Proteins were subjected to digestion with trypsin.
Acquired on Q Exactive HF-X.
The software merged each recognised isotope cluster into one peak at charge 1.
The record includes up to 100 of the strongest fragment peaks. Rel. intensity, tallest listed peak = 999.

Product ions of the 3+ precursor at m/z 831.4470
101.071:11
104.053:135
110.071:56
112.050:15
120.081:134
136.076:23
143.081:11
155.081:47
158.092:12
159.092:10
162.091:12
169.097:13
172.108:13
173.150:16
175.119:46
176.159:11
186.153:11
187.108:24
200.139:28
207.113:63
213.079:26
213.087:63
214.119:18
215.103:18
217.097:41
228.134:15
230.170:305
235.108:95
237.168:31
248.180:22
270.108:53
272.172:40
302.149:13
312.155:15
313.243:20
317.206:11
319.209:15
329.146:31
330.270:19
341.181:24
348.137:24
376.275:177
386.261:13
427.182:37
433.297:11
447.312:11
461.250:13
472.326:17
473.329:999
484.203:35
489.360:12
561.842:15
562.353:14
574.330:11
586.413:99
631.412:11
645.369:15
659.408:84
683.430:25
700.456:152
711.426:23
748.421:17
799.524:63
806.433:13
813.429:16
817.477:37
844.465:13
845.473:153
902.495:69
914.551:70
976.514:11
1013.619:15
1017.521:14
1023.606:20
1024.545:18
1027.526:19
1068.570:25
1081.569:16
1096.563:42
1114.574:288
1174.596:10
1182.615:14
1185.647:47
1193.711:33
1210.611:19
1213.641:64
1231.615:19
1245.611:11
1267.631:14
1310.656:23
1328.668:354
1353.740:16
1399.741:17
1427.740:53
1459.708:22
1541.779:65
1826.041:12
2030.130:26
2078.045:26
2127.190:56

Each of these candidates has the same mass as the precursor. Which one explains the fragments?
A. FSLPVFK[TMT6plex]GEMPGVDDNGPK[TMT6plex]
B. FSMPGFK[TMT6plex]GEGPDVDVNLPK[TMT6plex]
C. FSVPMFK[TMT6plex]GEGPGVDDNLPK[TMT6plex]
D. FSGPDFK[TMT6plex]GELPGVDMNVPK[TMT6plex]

B

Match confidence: 0.99
Explained peaks: [(473.329, "y2"), (230.170, "intact tag"), (376.275, "y1"), (845.473, "internal-PGFK[TMT6plex]GE"), (700.456, "y4"), (104.053, "imm. M"), (120.081, "imm. F"), (586.413, "y3"), (235.108, "b2"), (659.408, "internal-PGFK[TMT6plex]"), (914.551, "y6"), (213.087, "internal-PD"), (207.113, "a2"), (799.524, "y5"), (2127.190, "y16"), (270.108, "internal-GPD"), (155.081, "internal-PG"), (217.097, "b2-18"), (427.182, "internal-PDVD"), (329.146, "internal-DVN"), (237.168, "y2(2+)"), (200.139, "internal-NL-28"), (2030.130, "y15"), (683.430, "y4-17"), (187.108, "internal-DV-28"), (348.137, "b3-18"), (1210.611, "b9"), (1024.545, "b7"), (214.119, "internal-VN"), (215.103, "internal-DV"), (1081.569, "b8"), (228.134, "internal-NL"), (312.155, "internal-PDV"), (1013.619, "y7"), (562.353, "internal-GFK[TMT6plex]"), (1182.615, "a9"), (1267.631, "b10"), (302.149, "internal-PGF"), (1826.041, "y13")]